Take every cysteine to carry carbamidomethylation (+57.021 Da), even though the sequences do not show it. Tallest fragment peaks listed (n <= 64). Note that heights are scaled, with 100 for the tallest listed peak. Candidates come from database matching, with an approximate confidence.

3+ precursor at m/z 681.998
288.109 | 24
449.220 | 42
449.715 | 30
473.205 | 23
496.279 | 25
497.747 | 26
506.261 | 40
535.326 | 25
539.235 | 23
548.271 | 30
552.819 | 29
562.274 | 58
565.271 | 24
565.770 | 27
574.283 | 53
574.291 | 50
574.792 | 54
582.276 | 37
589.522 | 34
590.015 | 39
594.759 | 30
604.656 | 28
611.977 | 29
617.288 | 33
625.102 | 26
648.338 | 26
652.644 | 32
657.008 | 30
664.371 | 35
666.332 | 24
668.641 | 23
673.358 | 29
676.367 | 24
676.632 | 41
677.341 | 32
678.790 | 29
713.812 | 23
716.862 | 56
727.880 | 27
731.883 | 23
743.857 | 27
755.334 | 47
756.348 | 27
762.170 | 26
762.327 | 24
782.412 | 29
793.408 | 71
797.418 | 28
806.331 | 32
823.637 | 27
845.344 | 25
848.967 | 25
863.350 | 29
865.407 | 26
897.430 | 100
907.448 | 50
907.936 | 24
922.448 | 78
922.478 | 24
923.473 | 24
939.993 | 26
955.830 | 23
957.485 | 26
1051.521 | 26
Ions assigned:
- 535.33: y(4)
- 664.37: y(5)
- 793.41: y(6)
- 922.45: y(7)
- 574.28: y(9)++
- 907.45: y(15)++
- 782.41: b(7)
- 897.43: b(8)
- 449.22: b(8)++
- 497.75: b(9)++
- 755.33: b(13)++
- 565.27: y(9)-H2O++
- 565.77: y(9)-NH3++
- 617.29: b(11)-H2O++
Best candidate: TETLHLSDPQEEEQFLK - 0.99
Modifications: none; Monoisotopic mass: 2042.9797 Da; Share of listed intensity explained: 30%; Bond coverage: 8 of 16; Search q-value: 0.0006; From protein: HTH-type transcriptional regulator MalT (NEF87_003401, A0ABY6HX07); Location: 14-30; Species: Candidatus Lokiarchaeum; Precursor neutral mass: 2042.972 Da

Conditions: The sample derives from Candidatus Lokiarchaeum ossiferum. The sample: material: formaldehyde-crosslinked cell lysate; treatment: anti-Lokiactin antibody pull-down; extract: immunoprecipitation, on-bead digest. Cleavage enzyme: trypsin. Instrument used: timsTOF HT.